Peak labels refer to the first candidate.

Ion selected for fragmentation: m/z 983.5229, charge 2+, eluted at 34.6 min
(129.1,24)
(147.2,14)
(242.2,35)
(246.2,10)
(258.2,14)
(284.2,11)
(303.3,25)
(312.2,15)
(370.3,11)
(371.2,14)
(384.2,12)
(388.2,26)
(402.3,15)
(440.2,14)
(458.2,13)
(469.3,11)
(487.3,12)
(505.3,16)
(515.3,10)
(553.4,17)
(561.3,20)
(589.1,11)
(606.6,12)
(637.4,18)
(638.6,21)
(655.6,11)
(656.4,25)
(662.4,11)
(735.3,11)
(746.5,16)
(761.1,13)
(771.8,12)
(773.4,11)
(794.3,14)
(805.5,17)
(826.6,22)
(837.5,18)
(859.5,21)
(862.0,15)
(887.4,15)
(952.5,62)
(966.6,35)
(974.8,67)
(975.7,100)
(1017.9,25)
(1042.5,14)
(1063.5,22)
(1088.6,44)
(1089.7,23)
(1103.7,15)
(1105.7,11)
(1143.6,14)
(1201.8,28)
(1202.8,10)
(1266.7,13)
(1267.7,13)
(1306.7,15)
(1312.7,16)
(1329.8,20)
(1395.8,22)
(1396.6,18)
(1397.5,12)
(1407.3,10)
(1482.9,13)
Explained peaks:
ion	m/z
y1	147.2
y4	388.2
y7	805.5
y10	1088.6
y11	1201.8
y12	1329.8
y15++	826.6
b5	637.4
b11++	638.6
y1-H2O	129.1
y4-H2O	370.3
y12-NH3	1312.7
b10-H2O	1143.6
p-H2O++	974.8
y10 isotope	1089.7
y11 isotope	1202.8
Best hit: WQQGHQLAIVNRFPGSK
How sure: 99%
Modified residues: none
Intensity explained: 30%
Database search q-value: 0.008
From protein: Mitochondrial ribonuclease P catalytic subunit (PRORP, O15091)
Observed mass: 1965.031 Da
Residues the ladder does not order: W1-Q2, Q3-H5, A8-V10, R12-F13, P14-S16

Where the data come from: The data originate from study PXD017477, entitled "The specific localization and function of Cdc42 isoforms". Organism of origin: Homo sapiens. Recorded for this sample: strain: HEK; material: cell lysate; extract: GFP-Trap immunoprecipitation, on-bead trypsin/LysC digest; time: 2 days after transfection. Proteolytic enzyme: trypsin. These are HCD spectra acquired on Orbitrap Fusion. The fragment scans are low resolution (about ±0.5 m/z).